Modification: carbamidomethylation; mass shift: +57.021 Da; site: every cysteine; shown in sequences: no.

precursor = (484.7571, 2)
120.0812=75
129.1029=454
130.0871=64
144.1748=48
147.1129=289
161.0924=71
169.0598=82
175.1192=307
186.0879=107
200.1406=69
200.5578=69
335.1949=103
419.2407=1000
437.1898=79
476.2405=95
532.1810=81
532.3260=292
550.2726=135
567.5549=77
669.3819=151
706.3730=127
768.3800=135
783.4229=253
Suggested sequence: GQNHLPFR (firm)
Modified residues: none
Monoisotopic mass: 967.4988 Da
Intensity explained: 64%
Cleavages seen: 5 of 7
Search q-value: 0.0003
Neutral mass: 967.500 Da
Residues the ladder does not order: G1-Q2, P6-F7
Labelled peaks: {"120.0812": "immonium F", "169.0598": "b2-NH3+", "175.1192": "y1+", "186.0879": "b2+", "335.1949": "y5++", "419.2407": "y3+", "437.1898": "b4+", "476.2405": "precursor-NH3++", "532.3260": "y4+", "550.2726": "b5+", "669.3819": "y5+", "783.4229": "y6+"}

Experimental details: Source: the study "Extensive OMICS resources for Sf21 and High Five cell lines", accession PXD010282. Species listed for the study: Spodoptera frugiperda and Trichoplusia ni. Sample details: strain: High Five; material: cells; extract: tryptic peptides, high pH reversed-phase prefractionated; method: MaxQuant Andromeda peak list, HCD FTMS. Digestion enzyme: trypsin. Note that fragments of known charge are reported as if singly charged.